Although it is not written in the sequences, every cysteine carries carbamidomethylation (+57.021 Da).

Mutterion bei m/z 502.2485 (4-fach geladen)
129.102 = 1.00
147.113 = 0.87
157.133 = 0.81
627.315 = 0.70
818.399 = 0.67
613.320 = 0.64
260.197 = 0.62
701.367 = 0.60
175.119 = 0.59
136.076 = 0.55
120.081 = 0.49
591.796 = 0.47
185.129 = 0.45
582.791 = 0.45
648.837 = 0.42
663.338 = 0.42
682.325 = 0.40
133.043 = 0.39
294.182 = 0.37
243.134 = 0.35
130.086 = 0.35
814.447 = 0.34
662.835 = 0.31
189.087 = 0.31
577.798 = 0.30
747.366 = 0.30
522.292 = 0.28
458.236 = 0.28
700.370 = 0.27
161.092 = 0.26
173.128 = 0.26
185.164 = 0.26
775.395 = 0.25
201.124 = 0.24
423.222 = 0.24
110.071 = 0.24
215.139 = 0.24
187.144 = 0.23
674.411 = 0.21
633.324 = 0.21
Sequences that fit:
* SVRDPERPGTSAACVEFK - highly likely
Mods: only the fixed ones; Calculated mass: 2004.9687 Da; Backbone bonds with an ion: 8 of 17; Protein match: Cartilage intermediate layer protein 2 (CILP2, Q8IUL8); Taxon: Homo sapiens; Observed mass: 2004.965 Da
Interpreted peaks: 147.113 y1 +K, 294.182 y2 +F, 423.222 y3 +E, 522.292 y4 +V, 682.325 y5 +C, 458.236 b4, 591.796 b11²⁺, 627.315 b12²⁺ +A, 662.835 b13²⁺ +A, 129.102 y1-H2O, 130.086 y1-NH3, 582.791 b11-H2O²⁺, 120.081 immonium F, 133.043 immonium C(cam), 663.338 b13²⁺ M+1

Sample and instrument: Material from Homo sapiens was analysed. The sample: material: integrin adhesion complexes from keratinocytes; time: 72 h culture; extract: DTBP-crosslinked integrin adhesion complex isolation, in-gel trypsin digestion. The peptides come from proteins digested with trypsin. Instrument used: Q Exactive HF.